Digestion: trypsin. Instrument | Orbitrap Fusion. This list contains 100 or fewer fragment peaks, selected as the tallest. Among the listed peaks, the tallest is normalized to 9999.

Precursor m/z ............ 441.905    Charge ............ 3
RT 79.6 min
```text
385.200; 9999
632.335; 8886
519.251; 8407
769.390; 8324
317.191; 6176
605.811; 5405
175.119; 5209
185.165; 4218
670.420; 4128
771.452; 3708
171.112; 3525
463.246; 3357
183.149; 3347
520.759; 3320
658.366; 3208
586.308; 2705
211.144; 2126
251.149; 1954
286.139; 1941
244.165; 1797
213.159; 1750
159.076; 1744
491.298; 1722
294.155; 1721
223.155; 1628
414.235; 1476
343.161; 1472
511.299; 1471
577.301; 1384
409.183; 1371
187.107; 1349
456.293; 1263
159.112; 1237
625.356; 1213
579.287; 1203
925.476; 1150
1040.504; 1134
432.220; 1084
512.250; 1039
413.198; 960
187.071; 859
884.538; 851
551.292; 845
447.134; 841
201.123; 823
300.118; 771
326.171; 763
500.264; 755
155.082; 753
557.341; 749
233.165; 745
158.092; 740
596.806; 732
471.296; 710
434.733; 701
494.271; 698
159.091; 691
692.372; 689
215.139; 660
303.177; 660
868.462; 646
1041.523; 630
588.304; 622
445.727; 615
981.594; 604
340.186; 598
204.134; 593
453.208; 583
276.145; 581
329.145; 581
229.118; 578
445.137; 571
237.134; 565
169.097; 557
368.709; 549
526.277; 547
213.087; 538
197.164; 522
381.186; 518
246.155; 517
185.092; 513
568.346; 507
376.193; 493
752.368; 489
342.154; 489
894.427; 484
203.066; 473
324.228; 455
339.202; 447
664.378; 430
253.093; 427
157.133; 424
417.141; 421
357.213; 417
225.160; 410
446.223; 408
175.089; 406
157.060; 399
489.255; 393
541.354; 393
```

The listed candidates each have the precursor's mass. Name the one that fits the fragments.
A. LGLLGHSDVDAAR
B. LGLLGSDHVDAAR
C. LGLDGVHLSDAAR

LGLDGVHLSDAAR, candidate C.

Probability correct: 0.99
Peaks accounted for: y1 (175.119); y2 (246.155); y3 (317.191); y4 (432.220); y5 (519.251); y6 (632.335); y7 (769.390); y7^2 (385.200); y8 (868.462); y8^2 (434.733); y9 (925.476); y9^2 (463.246); y10 (1040.504); y10^2 (520.759); y11^2 (577.301); y12^2 (605.811); b2 (171.112); b7 (692.372); y1-NH3 (158.092); y7-NH3 (752.368); y7-H2O^2 (376.193); y10-NH3^2 (512.250); y12-H2O^2 (596.806); a7 (664.378); internal DA-CO (159.076); internal DA (187.071); internal LS (201.123); internal SD (203.066); internal HL-CO (223.155); internal LD (229.118); internal VH (237.134); internal HL (251.149); internal GLD (286.139); internal GVH (294.155); internal GLDG (343.161); internal DGVH (409.183); internal HLSD (453.208)